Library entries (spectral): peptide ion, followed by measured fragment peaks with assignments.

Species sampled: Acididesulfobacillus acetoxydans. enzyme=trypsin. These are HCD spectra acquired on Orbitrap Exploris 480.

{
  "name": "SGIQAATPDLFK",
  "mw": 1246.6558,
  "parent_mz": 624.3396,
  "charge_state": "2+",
  "peak_list": [
  {"mz": 101.072, "intensity": 34, "ion": "Imm-Q"},
  {"mz": 102.056, "intensity": 12},
  {"mz": 110.072, "intensity": 85},
  {"mz": 115.087, "intensity": 12},
  {"mz": 120.082, "intensity": 28, "ion": "Imm-F"},
  {"mz": 129.103, "intensity": 67, "ion": "y1-H2O"},
  {"mz": 130.087, "intensity": 12, "ion": "y1-NH3"},
  {"mz": 136.076, "intensity": 33},
  {"mz": 143.119, "intensity": 47},
  {"mz": 147.114, "intensity": 26, "ion": "y1"},
  {"mz": 159.093, "intensity": 11},
  {"mz": 169.135, "intensity": 12},
  {"mz": 171.114, "intensity": 23},
  {"mz": 175.120, "intensity": 25},
  {"mz": 240.138, "intensity": 12, "ion": "b3-H2O"},
  {"mz": 242.152, "intensity": 14},
  {"mz": 258.146, "intensity": 33, "ion": "b3"},
  {"mz": 275.174, "intensity": 14},
  {"mz": 294.182, "intensity": 15, "ion": "y2"},
  {"mz": 313.646, "intensity": 11},
  {"mz": 322.652, "intensity": 47},
  {"mz": 358.171, "intensity": 22},
  {"mz": 393.691, "intensity": 14},
  {"mz": 407.266, "intensity": 13, "ion": "y3"},
  {"mz": 420.206, "intensity": 28},
  {"mz": 484.270, "intensity": 20},
  {"mz": 486.769, "intensity": 36, "ion": "y9-H2O++"},
  {"mz": 507.236, "intensity": 100},
  {"mz": 516.326, "intensity": 12},
  {"mz": 567.837, "intensity": 12},
  {"mz": 596.339, "intensity": 13},
  {"mz": 615.392, "intensity": 13},
  {"mz": 617.987, "intensity": 13},
  {"mz": 618.323, "intensity": 20},
  {"mz": 618.660, "intensity": 12},
  {"mz": 619.347, "intensity": 81, "ion": "y5"},
  {"mz": 644.296, "intensity": 62},
  {"mz": 715.331, "intensity": 44},
  {"mz": 720.392, "intensity": 29, "ion": "y6"},
  {"mz": 752.410, "intensity": 11},
  {"mz": 752.890, "intensity": 13},
  {"mz": 785.905, "intensity": 32},
  {"mz": 786.376, "intensity": 58},
  {"mz": 791.430, "intensity": 58, "ion": "y7"},
  {"mz": 797.450, "intensity": 24},
  {"mz": 809.425, "intensity": 11},
  {"mz": 822.393, "intensity": 18},
  {"mz": 848.457, "intensity": 12},
  {"mz": 850.445, "intensity": 17},
  {"mz": 850.930, "intensity": 11},
  {"mz": 862.471, "intensity": 95, "ion": "y8"},
  {"mz": 878.939, "intensity": 13},
  {"mz": 967.527, "intensity": 26},
  {"mz": 968.517, "intensity": 14},
  {"mz": 972.500, "intensity": 11},
  {"mz": 973.498, "intensity": 39, "ion": "y9-NH3"},
  {"mz": 985.541, "intensity": 40},
  {"mz": 990.529, "intensity": 41, "ion": "y9"},
  {"mz": 1008.516, "intensity": 12},
  {"mz": 1056.608, "intensity": 17},
  {"mz": 1084.609, "intensity": 25},
  {"mz": 1155.638, "intensity": 24},
  {"mz": 1198.686, "intensity": 15},
  {"mz": 1226.673, "intensity": 42}
]
}
Confidence: confident

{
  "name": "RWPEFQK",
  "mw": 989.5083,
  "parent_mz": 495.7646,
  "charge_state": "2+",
  "peak_list": [
  {"mz": 101.072, "intensity": 25, "ion": "Imm-Q"},
  {"mz": 102.055, "intensity": 19, "ion": "Imm-E"},
  {"mz": 110.072, "intensity": 17},
  {"mz": 112.087, "intensity": 7, "ion": "Imm-R-NH3"},
  {"mz": 120.081, "intensity": 48, "ion": "Imm-F"},
  {"mz": 129.103, "intensity": 72, "ion": "y1-H2O"},
  {"mz": 130.087, "intensity": 26, "ion": "y1-NH3"},
  {"mz": 136.076, "intensity": 10},
  {"mz": 147.114, "intensity": 31, "ion": "y1"},
  {"mz": 157.109, "intensity": 7},
  {"mz": 175.120, "intensity": 31},
  {"mz": 199.181, "intensity": 19},
  {"mz": 206.626, "intensity": 9},
  {"mz": 227.176, "intensity": 7},
  {"mz": 240.135, "intensity": 12},
  {"mz": 254.153, "intensity": 8},
  {"mz": 257.161, "intensity": 9, "ion": "y2-H2O"},
  {"mz": 258.147, "intensity": 23, "ion": "y2-NH3"},
  {"mz": 259.657, "intensity": 10},
  {"mz": 276.134, "intensity": 7},
  {"mz": 289.674, "intensity": 10},
  {"mz": 343.189, "intensity": 12, "ion": "b2"},
  {"mz": 387.199, "intensity": 7},
  {"mz": 422.244, "intensity": 11, "ion": "y3"},
  {"mz": 444.189, "intensity": 10},
  {"mz": 449.744, "intensity": 9},
  {"mz": 450.244, "intensity": 10},
  {"mz": 477.323, "intensity": 20},
  {"mz": 487.251, "intensity": 37, "ion": "prec-NH3++"},
  {"mz": 507.306, "intensity": 33},
  {"mz": 517.296, "intensity": 6},
  {"mz": 518.302, "intensity": 9},
  {"mz": 529.315, "intensity": 10},
  {"mz": 530.317, "intensity": 10},
  {"mz": 541.294, "intensity": 11, "ion": "a4"},
  {"mz": 569.286, "intensity": 100, "ion": "b4"},
  {"mz": 570.807, "intensity": 7},
  {"mz": 571.314, "intensity": 28},
  {"mz": 571.814, "intensity": 36},
  {"mz": 578.345, "intensity": 43},
  {"mz": 620.313, "intensity": 9},
  {"mz": 620.816, "intensity": 13},
  {"mz": 628.321, "intensity": 8},
  {"mz": 628.827, "intensity": 38},
  {"mz": 629.328, "intensity": 68},
  {"mz": 648.343, "intensity": 10, "ion": "y5"},
  {"mz": 664.271, "intensity": 21},
  {"mz": 676.854, "intensity": 7},
  {"mz": 677.361, "intensity": 10},
  {"mz": 685.370, "intensity": 15},
  {"mz": 685.870, "intensity": 76},
  {"mz": 688.361, "intensity": 26, "ion": "a5"},
  {"mz": 689.355, "intensity": 7},
  {"mz": 691.433, "intensity": 11},
  {"mz": 716.355, "intensity": 72, "ion": "b5"},
  {"mz": 733.387, "intensity": 13},
  {"mz": 743.395, "intensity": 6},
  {"mz": 765.313, "intensity": 9},
  {"mz": 793.314, "intensity": 49},
  {"mz": 816.421, "intensity": 24, "ion": "a6"},
  {"mz": 817.408, "intensity": 17},
  {"mz": 844.415, "intensity": 48, "ion": "b6"},
  {"mz": 855.469, "intensity": 6},
  {"mz": 862.418, "intensity": 8}
]
}
Confidence: fairly confident

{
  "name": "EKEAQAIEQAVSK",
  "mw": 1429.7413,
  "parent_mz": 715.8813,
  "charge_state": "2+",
  "peak_list": [
  {"mz": 101.071, "intensity": 5, "ion": "Imm-Q"},
  {"mz": 110.072, "intensity": 5},
  {"mz": 129.103, "intensity": 94, "ion": "y1-H2O"},
  {"mz": 130.087, "intensity": 7, "ion": "y1-NH3"},
  {"mz": 147.113, "intensity": 19, "ion": "y1"},
  {"mz": 195.114, "intensity": 5},
  {"mz": 216.135, "intensity": 9, "ion": "y2-H2O"},
  {"mz": 222.125, "intensity": 12},
  {"mz": 234.146, "intensity": 71, "ion": "y2"},
  {"mz": 240.135, "intensity": 80, "ion": "b2-H2O"},
  {"mz": 258.146, "intensity": 18, "ion": "b2"},
  {"mz": 286.142, "intensity": 6},
  {"mz": 329.147, "intensity": 7, "ion": "internal-EAQ"},
  {"mz": 333.214, "intensity": 16, "ion": "y3"},
  {"mz": 351.169, "intensity": 16},
  {"mz": 357.180, "intensity": 9},
  {"mz": 369.178, "intensity": 29, "ion": "b3-H2O"},
  {"mz": 387.189, "intensity": 39, "ion": "b3"},
  {"mz": 398.151, "intensity": 9},
  {"mz": 400.186, "intensity": 6, "ion": "internal-EAQA"},
  {"mz": 404.252, "intensity": 16, "ion": "y4"},
  {"mz": 422.206, "intensity": 5},
  {"mz": 440.216, "intensity": 19, "ion": "b4-H2O"},
  {"mz": 457.245, "intensity": 6, "ion": "internal-KEAQ"},
  {"mz": 458.229, "intensity": 16, "ion": "b4"},
  {"mz": 475.252, "intensity": 5},
  {"mz": 480.213, "intensity": 7},
  {"mz": 513.272, "intensity": 6},
  {"mz": 532.311, "intensity": 20, "ion": "y5"},
  {"mz": 533.231, "intensity": 6},
  {"mz": 551.251, "intensity": 11},
  {"mz": 568.271, "intensity": 11, "ion": "b5-H2O"},
  {"mz": 569.267, "intensity": 8},
  {"mz": 586.288, "intensity": 12, "ion": "b5"},
  {"mz": 639.316, "intensity": 12, "ion": "b6-H2O"},
  {"mz": 643.347, "intensity": 7, "ion": "y6-H2O"},
  {"mz": 651.359, "intensity": 29, "ion": "y12++"},
  {"mz": 657.326, "intensity": 10, "ion": "b6"},
  {"mz": 661.354, "intensity": 50, "ion": "y6"},
  {"mz": 683.389, "intensity": 5},
  {"mz": 697.873, "intensity": 7},
  {"mz": 698.361, "intensity": 20},
  {"mz": 706.875, "intensity": 100, "ion": "prec-H2O++"},
  {"mz": 752.400, "intensity": 9, "ion": "b7-H2O"},
  {"mz": 770.402, "intensity": 11, "ion": "b7"},
  {"mz": 774.438, "intensity": 49, "ion": "y7"},
  {"mz": 841.415, "intensity": 5},
  {"mz": 845.477, "intensity": 82, "ion": "y8"},
  {"mz": 870.473, "intensity": 17},
  {"mz": 899.456, "intensity": 6, "ion": "b8"},
  {"mz": 956.508, "intensity": 18, "ion": "y9-NH3"},
  {"mz": 973.535, "intensity": 50, "ion": "y9"},
  {"mz": 1027.536, "intensity": 6},
  {"mz": 1033.538, "intensity": 6},
  {"mz": 1044.572, "intensity": 73, "ion": "y10"},
  {"mz": 1080.542, "intensity": 9, "ion": "b10-H2O"},
  {"mz": 1081.529, "intensity": 5, "ion": "b10-NH3"},
  {"mz": 1098.548, "intensity": 19, "ion": "b10"},
  {"mz": 1155.594, "intensity": 9},
  {"mz": 1173.615, "intensity": 83, "ion": "y11"},
  {"mz": 1179.616, "intensity": 9},
  {"mz": 1197.617, "intensity": 18, "ion": "b11"},
  {"mz": 1204.623, "intensity": 9},
  {"mz": 1284.653, "intensity": 7, "ion": "b12"}
]
}
Confidence: confident

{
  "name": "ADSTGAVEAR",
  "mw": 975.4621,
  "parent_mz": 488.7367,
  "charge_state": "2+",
  "peak_list": [
  {"mz": 115.088, "intensity": 5},
  {"mz": 129.103, "intensity": 7},
  {"mz": 141.066, "intensity": 15},
  {"mz": 143.082, "intensity": 7},
  {"mz": 143.119, "intensity": 68, "ion": "internal-AV-CO"},
  {"mz": 147.114, "intensity": 3},
  {"mz": 159.077, "intensity": 17, "ion": "a2"},
  {"mz": 161.093, "intensity": 7, "ion": "internal-ST-CO"},
  {"mz": 171.078, "intensity": 5, "ion": "internal-ST-H2O"},
  {"mz": 171.114, "intensity": 30, "ion": "internal-AV"},
  {"mz": 171.130, "intensity": 2},
  {"mz": 175.119, "intensity": 8, "ion": "y1"},
  {"mz": 187.073, "intensity": 32, "ion": "b2"},
  {"mz": 189.088, "intensity": 8, "ion": "internal-ST"},
  {"mz": 228.100, "intensity": 4},
  {"mz": 242.153, "intensity": 8},
  {"mz": 244.094, "intensity": 3},
  {"mz": 246.157, "intensity": 21, "ion": "y2"},
  {"mz": 256.095, "intensity": 7, "ion": "b3-H2O"},
  {"mz": 258.111, "intensity": 4},
  {"mz": 274.106, "intensity": 7, "ion": "b3"},
  {"mz": 286.105, "intensity": 3},
  {"mz": 311.137, "intensity": 6},
  {"mz": 329.148, "intensity": 5},
  {"mz": 339.130, "intensity": 4},
  {"mz": 343.185, "intensity": 4, "ion": "y7-H2O++"},
  {"mz": 357.142, "intensity": 4, "ion": "b4-H2O"},
  {"mz": 365.717, "intensity": 4},
  {"mz": 370.170, "intensity": 3},
  {"mz": 375.201, "intensity": 13, "ion": "y3"},
  {"mz": 377.698, "intensity": 11},
  {"mz": 386.704, "intensity": 6, "ion": "y8-H2O++"},
  {"mz": 390.204, "intensity": 3},
  {"mz": 391.204, "intensity": 4},
  {"mz": 398.677, "intensity": 5},
  {"mz": 435.215, "intensity": 3},
  {"mz": 448.213, "intensity": 12},
  {"mz": 458.219, "intensity": 4},
  {"mz": 461.724, "intensity": 5},
  {"mz": 467.197, "intensity": 3},
  {"mz": 474.269, "intensity": 26, "ion": "y4"},
  {"mz": 501.233, "intensity": 3},
  {"mz": 519.263, "intensity": 4},
  {"mz": 545.309, "intensity": 21, "ion": "y5"},
  {"mz": 546.304, "intensity": 3},
  {"mz": 602.328, "intensity": 100, "ion": "y6"},
  {"mz": 633.287, "intensity": 7},
  {"mz": 634.289, "intensity": 15},
  {"mz": 635.293, "intensity": 17},
  {"mz": 661.875, "intensity": 4},
  {"mz": 697.388, "intensity": 3},
  {"mz": 703.377, "intensity": 30, "ion": "y7"},
  {"mz": 717.309, "intensity": 4},
  {"mz": 733.359, "intensity": 7},
  {"mz": 734.365, "intensity": 16},
  {"mz": 754.383, "intensity": 7},
  {"mz": 772.396, "intensity": 3, "ion": "y8-H2O"},
  {"mz": 787.384, "intensity": 3},
  {"mz": 790.410, "intensity": 38, "ion": "y8"},
  {"mz": 796.352, "intensity": 6},
  {"mz": 803.395, "intensity": 5},
  {"mz": 804.396, "intensity": 23},
  {"mz": 805.398, "intensity": 59},
  {"mz": 905.432, "intensity": 7, "ion": "y9"}
]
}
Confidence: fairly confident

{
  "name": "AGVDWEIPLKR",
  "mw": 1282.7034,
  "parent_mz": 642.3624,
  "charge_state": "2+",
  "peak_list": [
  {"mz": 101.072, "intensity": 8, "ion": "a2"},
  {"mz": 110.072, "intensity": 7},
  {"mz": 129.067, "intensity": 7, "ion": "b2"},
  {"mz": 129.103, "intensity": 67},
  {"mz": 130.087, "intensity": 8},
  {"mz": 136.077, "intensity": 54},
  {"mz": 143.119, "intensity": 7},
  {"mz": 147.114, "intensity": 14},
  {"mz": 155.083, "intensity": 7},
  {"mz": 159.093, "intensity": 9, "ion": "Imm-W"},
  {"mz": 172.109, "intensity": 6},
  {"mz": 175.120, "intensity": 23, "ion": "y1"},
  {"mz": 185.166, "intensity": 6},
  {"mz": 197.131, "intensity": 7},
  {"mz": 200.105, "intensity": 7},
  {"mz": 201.125, "intensity": 9},
  {"mz": 215.141, "intensity": 6},
  {"mz": 228.136, "intensity": 12, "ion": "b3"},
  {"mz": 246.183, "intensity": 6},
  {"mz": 260.144, "intensity": 6},
  {"mz": 269.126, "intensity": 20},
  {"mz": 272.126, "intensity": 9, "ion": "internal-GVD"},
  {"mz": 274.123, "intensity": 7, "ion": "internal-DW-CO"},
  {"mz": 302.116, "intensity": 10, "ion": "internal-DW"},
  {"mz": 316.132, "intensity": 6, "ion": "internal-WE"},
  {"mz": 337.189, "intensity": 9},
  {"mz": 343.163, "intensity": 22, "ion": "b4"},
  {"mz": 354.216, "intensity": 7},
  {"mz": 373.233, "intensity": 6},
  {"mz": 382.213, "intensity": 8},
  {"mz": 431.158, "intensity": 8, "ion": "internal-DWE"},
  {"mz": 442.307, "intensity": 7},
  {"mz": 471.282, "intensity": 13, "ion": "y7++"},
  {"mz": 501.249, "intensity": 11},
  {"mz": 503.277, "intensity": 6},
  {"mz": 513.353, "intensity": 100, "ion": "y4"},
  {"mz": 528.799, "intensity": 34, "ion": "y8++"},
  {"mz": 563.814, "intensity": 23},
  {"mz": 576.339, "intensity": 6},
  {"mz": 578.330, "intensity": 10, "ion": "y9++"},
  {"mz": 606.845, "intensity": 9, "ion": "y10++"},
  {"mz": 616.702, "intensity": 7},
  {"mz": 626.439, "intensity": 51, "ion": "y5"},
  {"mz": 633.355, "intensity": 9, "ion": "prec-H2O++"},
  {"mz": 658.288, "intensity": 11, "ion": "b6"},
  {"mz": 691.372, "intensity": 9},
  {"mz": 696.321, "intensity": 8},
  {"mz": 718.375, "intensity": 6},
  {"mz": 735.426, "intensity": 6},
  {"mz": 736.411, "intensity": 19},
  {"mz": 754.411, "intensity": 8},
  {"mz": 755.484, "intensity": 74, "ion": "y6"},
  {"mz": 771.390, "intensity": 6},
  {"mz": 788.423, "intensity": 19},
  {"mz": 808.413, "intensity": 6},
  {"mz": 809.407, "intensity": 7},
  {"mz": 820.969, "intensity": 7},
  {"mz": 826.491, "intensity": 6},
  {"mz": 881.438, "intensity": 7},
  {"mz": 941.568, "intensity": 43, "ion": "y7"},
  {"mz": 1056.589, "intensity": 57, "ion": "y8"},
  {"mz": 1086.648, "intensity": 9},
  {"mz": 1087.628, "intensity": 8},
  {"mz": 1126.620, "intensity": 41}
]
}
Confidence: confident

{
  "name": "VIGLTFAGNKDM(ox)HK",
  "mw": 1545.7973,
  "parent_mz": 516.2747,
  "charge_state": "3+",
  "peak_list": [
  {"mz": 110.072, "intensity": 8, "ion": "Imm-H"},
  {"mz": 120.082, "intensity": 17, "ion": "Imm-F"},
  {"mz": 129.103, "intensity": 40, "ion": "y1-H2O"},
  {"mz": 136.077, "intensity": 12},
  {"mz": 143.119, "intensity": 12, "ion": "internal-IG-CO"},
  {"mz": 147.114, "intensity": 11, "ion": "y1"},
  {"mz": 171.115, "intensity": 8, "ion": "internal-IG"},
  {"mz": 175.120, "intensity": 12},
  {"mz": 185.166, "intensity": 100, "ion": "a2"},
  {"mz": 191.120, "intensity": 9},
  {"mz": 213.160, "intensity": 25, "ion": "b2"},
  {"mz": 221.130, "intensity": 7},
  {"mz": 226.156, "intensity": 6},
  {"mz": 235.119, "intensity": 6},
  {"mz": 244.168, "intensity": 9},
  {"mz": 254.151, "intensity": 6, "ion": "internal-GLT-H2O"},
  {"mz": 258.147, "intensity": 10},
  {"mz": 270.184, "intensity": 9, "ion": "b3"},
  {"mz": 272.163, "intensity": 12, "ion": "internal-GLT"},
  {"mz": 401.220, "intensity": 7},
  {"mz": 431.210, "intensity": 5, "ion": "y3"},
  {"mz": 441.214, "intensity": 5},
  {"mz": 454.707, "intensity": 5},
  {"mz": 458.719, "intensity": 6, "ion": "y8++"},
  {"mz": 499.294, "intensity": 7},
  {"mz": 507.263, "intensity": 10},
  {"mz": 510.930, "intensity": 5},
  {"mz": 530.296, "intensity": 18},
  {"mz": 532.261, "intensity": 12, "ion": "y9++"},
  {"mz": 541.778, "intensity": 6},
  {"mz": 550.783, "intensity": 13, "ion": "y10-CH4SO++"},
  {"mz": 573.782, "intensity": 6, "ion": "y10-H2O++"},
  {"mz": 582.776, "intensity": 23, "ion": "y10++"},
  {"mz": 603.784, "intensity": 5},
  {"mz": 610.009, "intensity": 6},
  {"mz": 610.328, "intensity": 11},
  {"mz": 627.330, "intensity": 8},
  {"mz": 631.831, "intensity": 7},
  {"mz": 635.836, "intensity": 34, "ion": "y12-CH4SO++"},
  {"mz": 639.326, "intensity": 7, "ion": "y11++"},
  {"mz": 656.323, "intensity": 6, "ion": "y5-H2O"},
  {"mz": 658.827, "intensity": 12, "ion": "y12-H2O++"},
  {"mz": 659.328, "intensity": 13, "ion": "y12-NH3++"},
  {"mz": 661.334, "intensity": 14},
  {"mz": 667.353, "intensity": 10},
  {"mz": 667.834, "intensity": 81, "ion": "y12++"},
  {"mz": 673.343, "intensity": 5},
  {"mz": 692.375, "intensity": 7, "ion": "y13-CH4SO++"},
  {"mz": 708.379, "intensity": 5},
  {"mz": 713.378, "intensity": 5},
  {"mz": 716.899, "intensity": 6},
  {"mz": 724.384, "intensity": 19, "ion": "y13++"},
  {"mz": 724.870, "intensity": 7},
  {"mz": 774.420, "intensity": 11},
  {"mz": 777.932, "intensity": 6},
  {"mz": 781.406, "intensity": 8, "ion": "y7-CH4SO"},
  {"mz": 845.395, "intensity": 18, "ion": "y7"},
  {"mz": 852.430, "intensity": 8},
  {"mz": 904.464, "intensity": 8},
  {"mz": 916.443, "intensity": 15, "ion": "y8"},
  {"mz": 917.434, "intensity": 9},
  {"mz": 1063.517, "intensity": 10, "ion": "y9"},
  {"mz": 1100.576, "intensity": 5},
  {"mz": 1101.571, "intensity": 5}
]
}
Confidence: confident